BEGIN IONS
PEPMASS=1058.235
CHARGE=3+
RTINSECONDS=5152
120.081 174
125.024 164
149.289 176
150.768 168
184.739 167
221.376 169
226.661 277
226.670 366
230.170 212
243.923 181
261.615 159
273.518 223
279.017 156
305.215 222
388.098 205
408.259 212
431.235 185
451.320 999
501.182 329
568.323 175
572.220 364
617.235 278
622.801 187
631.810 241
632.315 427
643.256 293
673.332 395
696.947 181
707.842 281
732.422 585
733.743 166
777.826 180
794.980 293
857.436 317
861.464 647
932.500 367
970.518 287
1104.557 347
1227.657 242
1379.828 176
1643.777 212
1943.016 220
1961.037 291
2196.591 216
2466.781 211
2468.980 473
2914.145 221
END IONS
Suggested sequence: [+304.2071]-AQDIEAGDGTTSVVIIAGSLLDSCTK[+304.2071] - 0.90
Molecular formula: C123[13C]14H232N30[15N]4O48S | Calculated mass: 3171.6830 Da | Explained intensity: 31% | Bonds covered: 8 of 25 | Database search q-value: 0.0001
Peak annotations:
* 305.215 = tag ion
* 451.320 = y1
* 732.422 = b4
* 857.436 = y5
* 861.464 = b5
* 932.500 = b6
* 970.518 = y6
* 1104.557 = b8
* 1227.657 = y9

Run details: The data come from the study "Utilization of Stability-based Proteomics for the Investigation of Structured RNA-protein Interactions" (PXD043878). The sample comes from Homo sapiens. Experimental condition: strain: LNCaP; material: nuclear lysate. Digest: trypsin. Instrument used: Orbitrap Exploris 480. Fragmentation used: HCD.